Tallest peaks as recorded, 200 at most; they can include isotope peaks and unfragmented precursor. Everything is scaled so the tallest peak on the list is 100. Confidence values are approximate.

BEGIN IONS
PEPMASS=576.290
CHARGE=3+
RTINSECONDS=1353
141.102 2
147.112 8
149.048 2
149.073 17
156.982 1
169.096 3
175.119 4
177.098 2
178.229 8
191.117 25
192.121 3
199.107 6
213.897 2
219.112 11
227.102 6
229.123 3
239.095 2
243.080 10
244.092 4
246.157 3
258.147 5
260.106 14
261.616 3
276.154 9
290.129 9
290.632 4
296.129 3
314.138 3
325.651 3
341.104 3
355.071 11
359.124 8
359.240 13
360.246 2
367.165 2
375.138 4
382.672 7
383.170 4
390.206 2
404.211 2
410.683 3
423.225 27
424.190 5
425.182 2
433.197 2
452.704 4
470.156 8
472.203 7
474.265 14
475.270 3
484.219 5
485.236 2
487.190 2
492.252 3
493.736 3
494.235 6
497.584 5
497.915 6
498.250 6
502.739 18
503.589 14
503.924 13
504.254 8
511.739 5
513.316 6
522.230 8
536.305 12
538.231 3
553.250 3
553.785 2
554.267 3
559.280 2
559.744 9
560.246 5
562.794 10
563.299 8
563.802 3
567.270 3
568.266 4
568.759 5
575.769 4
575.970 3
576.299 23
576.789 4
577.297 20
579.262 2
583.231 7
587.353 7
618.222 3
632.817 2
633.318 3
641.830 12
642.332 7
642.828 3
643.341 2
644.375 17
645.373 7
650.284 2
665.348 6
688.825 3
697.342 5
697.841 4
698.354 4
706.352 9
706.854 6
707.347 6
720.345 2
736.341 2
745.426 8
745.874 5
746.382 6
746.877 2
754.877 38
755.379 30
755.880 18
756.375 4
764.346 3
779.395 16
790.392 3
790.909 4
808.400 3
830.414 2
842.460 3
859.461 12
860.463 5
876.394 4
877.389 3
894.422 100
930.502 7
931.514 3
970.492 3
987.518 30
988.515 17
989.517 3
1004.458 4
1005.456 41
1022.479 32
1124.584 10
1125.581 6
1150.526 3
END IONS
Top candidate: FAPESAHGANTGLDIAR
Probability: 99%
Close rivals: none close
Calculated monoisotopic mass: 1725.8434 Da
Explained intensity: 40%
Cleavages seen: 15 of 16
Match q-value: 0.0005
Observed mass: 1725.848 Da
Order not shown by the fragments: S5-A6
Fragment annotation: [(754.88, "y15^2+"), (755.38, "y15^2+ isotope"), (987.52, "y10"), (191.12, "a2"), (755.88, "y15^2+ 2nd isotope"), (644.38, "y6"), (988.52, "y10 isotope"), (503.59, "y15^3+"), (474.27, "y4"), (503.92, "y15^3+ isotope"), (359.24, "y3"), (641.83, "y13^2+"), (859.46, "y8"), (219.11, "b2"), (562.79, "y11^2+"), (1124.58, "y11"), (706.35, "y14^2+"), (745.43, "y7"), (563.30, "y11^2+ isotope"), (522.23, "int. PESAH"), (504.25, "y15^3+ 2nd isotope"), (930.50, "y9"), (587.35, "y5"), (645.37, "y6 isotope"), (642.33, "y13^2+ isotope"), (746.38, "y15-H2O^2+ isotope"), (706.85, "y14^2+ isotope"), (1125.58, "y11 isotope"), (697.34, "y14-H2O^2+"), (745.87, "y15-H2O^2+"), (860.46, "y8 isotope"), (697.84, "y14-H2O^2+ isotope"), (175.12, "y1"), (790.39, "y16^2+"), (989.52, "y10 2nd isotope"), (633.32, "y13-NH3^2+"), (192.12, "a2 isotope"), (970.49, "y10-NH3"), (475.27, "y4 isotope"), (314.14, "int. PES"), (642.83, "y13^2+ 2nd isotope"), (246.16, "y2"), (563.80, "y11^2+ 2nd isotope"), (229.12, "y4-NH3^2+"), (746.88, "y15-H2O^2+ 2nd isotope"), (425.18, "int. ESAH"), (632.82, "y13-H2O^2+"), (553.79, "y11-H2O^2+"), (360.25, "y3 isotope")]
Likely interfering peptide: MQDNEIFEK (2+, m/z 577.26): y1 147.11, b2 260.11, y2 276.15, y3 423.23, y4 536.31, b5 618.22, y5 665.35, y6 779.40, y7 894.42, y8 1022.48

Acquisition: In terms of species, the sample is from Pyropia haitanensis. Conditions of this sample: material: thalli; treatment: desiccation to 5% relative water content. Protease used: trypsin. Precursors were fragmented using HCD; instrument: Orbitrap Fusion Lumos.